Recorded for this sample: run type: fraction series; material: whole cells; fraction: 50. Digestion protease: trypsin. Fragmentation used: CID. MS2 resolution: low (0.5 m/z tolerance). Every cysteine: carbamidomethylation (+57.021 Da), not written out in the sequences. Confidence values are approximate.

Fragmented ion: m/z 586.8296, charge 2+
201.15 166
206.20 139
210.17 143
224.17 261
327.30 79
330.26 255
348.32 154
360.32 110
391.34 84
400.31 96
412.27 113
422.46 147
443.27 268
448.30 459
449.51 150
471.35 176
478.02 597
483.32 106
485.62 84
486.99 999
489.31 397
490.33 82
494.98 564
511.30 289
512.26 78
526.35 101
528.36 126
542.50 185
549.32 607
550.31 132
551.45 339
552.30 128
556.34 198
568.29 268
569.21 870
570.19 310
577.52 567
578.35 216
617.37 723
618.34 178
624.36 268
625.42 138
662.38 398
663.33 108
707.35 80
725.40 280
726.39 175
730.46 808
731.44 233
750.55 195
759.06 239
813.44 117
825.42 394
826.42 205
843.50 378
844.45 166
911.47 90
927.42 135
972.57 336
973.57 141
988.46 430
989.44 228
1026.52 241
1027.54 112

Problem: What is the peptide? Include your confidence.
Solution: AEELLKENVK - 0.99

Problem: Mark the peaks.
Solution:
- y8^2, 486.99
- y6, 730.46
- y5, 617.37
- precursor-H2O^2, 577.52
- y4, 489.31
- y7, 843.50
- y9^2, 551.45
- y8, 972.57
- b4, 443.27
- b3, 330.26
- b9, 1026.52
- y6 13C, 731.44
- b5, 556.34
- y5 13C, 618.34
- y7 13C, 844.45
- b2, 201.15
- y7^2, 422.46
- y8 13C, 973.57
- b8, 927.42
- a5, 528.36
- b7, 813.44
- b9 13C, 1027.54
- y3, 360.32
- y4 13C, 490.33

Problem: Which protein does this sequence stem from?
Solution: Oxygen-evolving enhancer protein 1, chloroplastic (PSBO, P12853), residues 226 to 235 (shared; other genes: 1).